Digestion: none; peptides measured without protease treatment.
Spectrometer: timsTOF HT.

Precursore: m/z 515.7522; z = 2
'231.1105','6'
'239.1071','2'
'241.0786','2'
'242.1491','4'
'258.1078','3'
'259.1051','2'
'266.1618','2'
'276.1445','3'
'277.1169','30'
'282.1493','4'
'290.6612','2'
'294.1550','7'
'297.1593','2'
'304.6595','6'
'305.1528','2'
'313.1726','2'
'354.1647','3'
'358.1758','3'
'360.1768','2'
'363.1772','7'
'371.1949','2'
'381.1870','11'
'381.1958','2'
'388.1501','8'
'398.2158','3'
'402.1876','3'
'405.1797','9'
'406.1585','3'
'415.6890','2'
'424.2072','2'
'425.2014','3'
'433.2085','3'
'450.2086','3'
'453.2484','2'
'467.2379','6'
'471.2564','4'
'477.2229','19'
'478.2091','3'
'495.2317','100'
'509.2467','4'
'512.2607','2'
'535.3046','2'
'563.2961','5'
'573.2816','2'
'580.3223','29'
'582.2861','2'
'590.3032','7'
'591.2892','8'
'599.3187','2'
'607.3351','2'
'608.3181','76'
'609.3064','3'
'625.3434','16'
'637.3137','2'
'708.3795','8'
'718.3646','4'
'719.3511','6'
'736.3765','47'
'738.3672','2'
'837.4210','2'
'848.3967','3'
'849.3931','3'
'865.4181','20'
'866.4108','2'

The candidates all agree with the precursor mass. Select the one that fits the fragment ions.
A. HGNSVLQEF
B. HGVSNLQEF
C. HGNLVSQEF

Choose B, HGVSNLQEF.

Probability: 0.99
What each peak is:
- 495.2317: b5
- 608.3181: b6
- 736.3765: b7
- 277.1169: y2-18
- 580.3223: a6
- 865.4181: b8
- 477.2229: b5-18
- 381.1870: b4
- 405.1797: y3-18
- 591.2892: b6-17
- 708.3795: a7
- 590.3032: b6-18
- 294.1550: b3
- 363.1772: b4-18
- 719.3511: b7-17
- 304.6595: b6^2
- 467.2379: a5
- 718.3646: b7-18
- 242.1491: internal LQ
- 849.3931: b8-17 iso1
- 848.3967: b8-17
- 258.1078: internal QE
- 433.2085: b8^2
- 406.1585: y3-17
- 276.1445: b3-18
- 478.2091: b5-17
- 424.2072: b8-18^2
- 266.1618: a3
- 837.4210: a8
- 371.1949: internal LQE
- 360.1768: b7-17^2